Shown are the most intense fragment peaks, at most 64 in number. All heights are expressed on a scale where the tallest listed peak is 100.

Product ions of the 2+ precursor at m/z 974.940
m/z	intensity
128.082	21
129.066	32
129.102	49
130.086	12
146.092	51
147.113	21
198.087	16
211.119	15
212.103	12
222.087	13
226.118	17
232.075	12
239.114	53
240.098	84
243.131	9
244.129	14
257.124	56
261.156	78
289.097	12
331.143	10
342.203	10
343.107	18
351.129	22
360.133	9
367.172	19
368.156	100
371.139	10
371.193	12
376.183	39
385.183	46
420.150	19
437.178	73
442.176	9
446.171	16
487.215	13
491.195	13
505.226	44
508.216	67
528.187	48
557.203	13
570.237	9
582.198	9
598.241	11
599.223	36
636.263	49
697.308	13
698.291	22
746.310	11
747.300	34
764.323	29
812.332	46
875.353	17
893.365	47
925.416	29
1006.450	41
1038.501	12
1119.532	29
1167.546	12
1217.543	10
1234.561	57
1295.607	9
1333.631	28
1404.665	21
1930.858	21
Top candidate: QQQC[Carbamidomethyl]AVDLLEQMEDNK [confident]
Modifications: carbamidomethylation on C4; Chemical formula: C78H129N23O31S2; Calculated monoisotopic mass: 1947.8666 Da; Intensity explained: 74%; Backbone bonds with an ion: 14 of 15; Stretches of unproven order: none
Peak annotations: 129.102 (y1-18); 130.086 (y1-17); 147.113 (y1); 232.075 (internal-C[Carbamidomethyl]A); 239.114 (b2-18); 240.098 (b2-17); 244.129 (y2-17); 257.124 (b2); 261.156 (y2); 289.097 (internal-QC[Carbamidomethyl]); 331.143 (internal-C[Carbamidomethyl]AV); 342.203 (internal-DLL); 360.133 (internal-QC[Carbamidomethyl]A); 367.172 (b3-18); 368.156 (b3-17); 371.193 (internal-LEQ); 376.183 (y3); 385.183 (b3); 446.171 (internal-C[Carbamidomethyl]AVD); 487.215 (y4-18); 505.226 (y4); 528.187 (b4-17); 598.241 (b5-18); 599.223 (b5-17); 636.263 (y5); 697.308 (b6-18); 698.291 (b6-17); 746.310 (y6-18); 747.300 (y6-17); 764.323 (y6); 812.332 (b7-18); 875.353 (y7-18); 893.365 (y7); 925.416 (b8-18); 1006.450 (y8); 1038.501 (b9-18); 1119.532 (y9); 1167.546 (b10-18); 1217.543 (y10-17); 1234.561 (y10); 1295.607 (b11-18); 1333.631 (y11); 1404.665 (y12)

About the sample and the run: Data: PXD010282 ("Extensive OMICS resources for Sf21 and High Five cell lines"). Species listed for the study: Spodoptera frugiperda and Trichoplusia ni. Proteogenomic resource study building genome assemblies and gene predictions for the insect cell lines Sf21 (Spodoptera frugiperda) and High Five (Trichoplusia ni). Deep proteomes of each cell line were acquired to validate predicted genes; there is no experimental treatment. Experimental condition: strain: Sf21; material: cells; extract: tryptic peptides, high pH reversed-phase prefractionated; method: MaxQuant Andromeda peak list, HCD FTMS. Peptides were generated by digestion with trypsin. Charge deconvolution was applied to those fragments whose charge was readable.